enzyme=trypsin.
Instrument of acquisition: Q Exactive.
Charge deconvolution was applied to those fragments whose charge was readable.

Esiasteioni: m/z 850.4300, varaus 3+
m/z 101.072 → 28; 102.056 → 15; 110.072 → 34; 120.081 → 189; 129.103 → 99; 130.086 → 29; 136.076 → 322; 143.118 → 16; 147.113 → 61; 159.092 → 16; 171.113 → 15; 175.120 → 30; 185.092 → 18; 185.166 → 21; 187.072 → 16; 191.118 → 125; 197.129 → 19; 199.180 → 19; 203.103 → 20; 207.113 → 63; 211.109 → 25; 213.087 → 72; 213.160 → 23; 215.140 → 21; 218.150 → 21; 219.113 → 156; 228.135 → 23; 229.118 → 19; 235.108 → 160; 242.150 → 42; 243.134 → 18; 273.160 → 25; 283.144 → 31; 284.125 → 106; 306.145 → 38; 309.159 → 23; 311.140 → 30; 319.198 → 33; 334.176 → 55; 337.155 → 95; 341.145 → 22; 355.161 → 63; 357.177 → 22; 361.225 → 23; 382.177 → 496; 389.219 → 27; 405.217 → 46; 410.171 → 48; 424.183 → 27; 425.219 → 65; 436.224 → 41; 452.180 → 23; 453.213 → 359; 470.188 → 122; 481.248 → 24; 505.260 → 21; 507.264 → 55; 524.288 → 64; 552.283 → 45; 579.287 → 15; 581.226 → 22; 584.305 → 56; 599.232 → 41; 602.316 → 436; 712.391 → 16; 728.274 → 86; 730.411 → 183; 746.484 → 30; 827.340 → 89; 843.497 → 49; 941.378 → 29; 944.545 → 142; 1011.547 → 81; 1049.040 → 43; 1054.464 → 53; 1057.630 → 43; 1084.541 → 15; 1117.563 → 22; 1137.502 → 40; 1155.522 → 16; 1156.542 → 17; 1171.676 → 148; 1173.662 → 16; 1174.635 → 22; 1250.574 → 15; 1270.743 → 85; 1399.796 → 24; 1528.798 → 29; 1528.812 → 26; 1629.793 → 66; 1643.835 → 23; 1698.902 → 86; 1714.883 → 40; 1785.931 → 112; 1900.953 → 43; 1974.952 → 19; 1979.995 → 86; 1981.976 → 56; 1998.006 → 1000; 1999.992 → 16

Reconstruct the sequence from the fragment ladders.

With m/z 850.4300 and charge 3+, the precursor has a neutral mass of 2548.268 Da.

Series: y; read from: C-terminus; start: water plus a proton (19.018):
y1 147.113: +128.095 = K
y2 218.150: +71.037 = A
y3 319.198: +101.048 = T
y 505.260: +186.062 = possibly W, or A + D, or E + G
y 602.316: +97.056 = P
y 730.411: +128.095 = K
y 843.497: +113.086 = L/I
y 944.545: +101.048 = T
y 1057.630: +113.085 = L/I
y 1171.676: +114.046 = N
y 1270.743: +99.067 = V
y 1399.796: +129.053 = E
y 1785.931: +386.135 = a gap, left open
y 1900.953: +115.022 = D
y 1998.006: +97.053 = P
MH+ minus the last y ion: 551.27 = a gap, left open

b ions, from the N-terminus, starting at a proton (1.007):
b2 219.113: +218.106 = possibly A + F
b3 382.177: +163.064 = Y
b4 453.213: +71.036 = A
b5 552.283: +99.070 = V

Sequence with mass gaps: (218.106 Da)YAVPD(386.135 Da)EVNLTLKP(186.062 Da)TAK. Each L may be isoleucine.

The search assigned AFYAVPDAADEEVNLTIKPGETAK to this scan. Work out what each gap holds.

Gap 218.106 -> AF (218.106)
Gap 386.135 -> AADE (386.144)
Gap 186.062 -> GE (186.064)
The whole peptide comes to 2548.270 Da, against 2548.268 measured.

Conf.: 99%
Peaks accounted for: y19+ (1998.01), b3+ (382.18), y6+ (602.32), b4+ (453.21), immonium Y (136.08), immonium F (120.08), y7+ (730.41), int. YA (235.11), b2+ (219.11), y11+ (1171.68), y9+ (944.55), a2+ (191.12), int. PDAAD (470.19), y17+ (1785.93), int. PDA (284.13), y1-H2O+ (129.10), y19-H2O+ (1980.00), y12+ (1270.74), int. PD (213.09), a4+ (425.22), a5+ (524.29), int. PDAA (355.16), int. YA-CO (207.11), y1+ (147.11), y6-H2O+ (584.31), int. YAV (334.18), y8+ (843.50), b5+ (552.28), y18+ (1900.95), y10+ (1057.63), y20++ (1049.04), int. PDAADE (599.23), y16+ (1714.88), y3+ (319.20), int. FY-CO (283.14), int. FY (311.14), y1-NH3+ (130.09), y14+ (1528.81), int. EV-H2O (211.11), int. FYAV (481.25), y13+ (1399.80), int. NL (228.14), y15+ (1643.84), int. LT (215.14), y5+ (505.26), y2+ (218.15), int. VP (197.13), int. EV (229.12), int. PD-CO (185.09), int. DA (187.07), y7-H2O+ (712.39), int. AV-CO (143.12), int. AV (171.11), immonium E (102.06)